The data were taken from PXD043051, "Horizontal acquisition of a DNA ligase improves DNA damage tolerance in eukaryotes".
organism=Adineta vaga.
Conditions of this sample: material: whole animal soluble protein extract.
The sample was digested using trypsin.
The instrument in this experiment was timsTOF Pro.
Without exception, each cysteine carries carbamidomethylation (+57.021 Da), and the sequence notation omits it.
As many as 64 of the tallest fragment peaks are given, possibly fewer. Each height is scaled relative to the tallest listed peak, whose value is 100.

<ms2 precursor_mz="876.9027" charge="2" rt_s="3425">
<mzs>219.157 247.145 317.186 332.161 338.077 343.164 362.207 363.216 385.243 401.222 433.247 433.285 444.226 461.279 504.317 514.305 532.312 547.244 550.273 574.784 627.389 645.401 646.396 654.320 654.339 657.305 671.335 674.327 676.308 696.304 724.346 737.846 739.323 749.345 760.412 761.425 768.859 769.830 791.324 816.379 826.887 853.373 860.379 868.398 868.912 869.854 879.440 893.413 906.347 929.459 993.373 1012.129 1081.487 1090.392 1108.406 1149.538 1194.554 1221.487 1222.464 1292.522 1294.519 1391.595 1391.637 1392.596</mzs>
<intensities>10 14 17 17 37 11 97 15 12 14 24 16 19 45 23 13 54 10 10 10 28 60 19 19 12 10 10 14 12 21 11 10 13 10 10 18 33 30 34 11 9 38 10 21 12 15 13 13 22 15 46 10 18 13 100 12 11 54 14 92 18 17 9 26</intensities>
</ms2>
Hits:
1. TLFVAIDSDDEENER (confident)
Formula: C73H113N19O31; Calculated monoisotopic mass: 1751.7850 Da; Explained intensity: 58%; Cleavages seen: 9 of 14; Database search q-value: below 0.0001; Precursor neutral mass: 1751.791 Da; Order not fixed by the main ion series: T1-L2, D10-E11, E12-R15
Fragment assignments:
1108.406  y9
362.207  b3
1292.522  y11
645.401  b6
1221.487  y10
532.312  b5
993.373  y8
461.279  b4
791.324  y6
769.830  y13 2+
627.389  b6-H2O
1392.596  y12 isotope
504.317  a5
906.347  y7
868.398  p-NH3 2+
696.304  y12 2+
1391.595  y12
433.285  a4
247.145  int. FV
514.305  b5-H2O
1090.392  y9-H2O
547.244  y4
760.412  b7